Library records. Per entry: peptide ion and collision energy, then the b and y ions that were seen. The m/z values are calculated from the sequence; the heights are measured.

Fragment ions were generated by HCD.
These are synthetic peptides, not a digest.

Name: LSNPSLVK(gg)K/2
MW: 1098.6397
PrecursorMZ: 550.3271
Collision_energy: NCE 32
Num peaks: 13
147.113 6 y1
201.123 12 b2
315.166 6 b3
389.251 28 y2
393.248 46 y6++
450.269 8 y7++
488.319 16 y3
493.785 2 y8++
601.403 14 y4
688.435 21 y5
785.488 100 y6
899.531 17 y7
986.563 16 y8

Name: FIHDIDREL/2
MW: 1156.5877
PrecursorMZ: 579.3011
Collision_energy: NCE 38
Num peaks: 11
132.102 2 y1
398.219 8 b3
417.246 29 y3
449.225 66 y7++
505.767 2 y8++
513.246 3 b4
532.273 22 y4
645.357 60 y5
760.384 100 y6
897.458 45 b7
1010.527 3 y8

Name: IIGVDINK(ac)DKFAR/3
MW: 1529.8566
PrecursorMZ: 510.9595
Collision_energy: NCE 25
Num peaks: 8
227.175 7 b2
284.197 1 b3
517.293 3 y8++
574.807 8 y9++
624.341 3 y10++
652.852 100 y11++
709.394 16 y12++
920.495 2 y7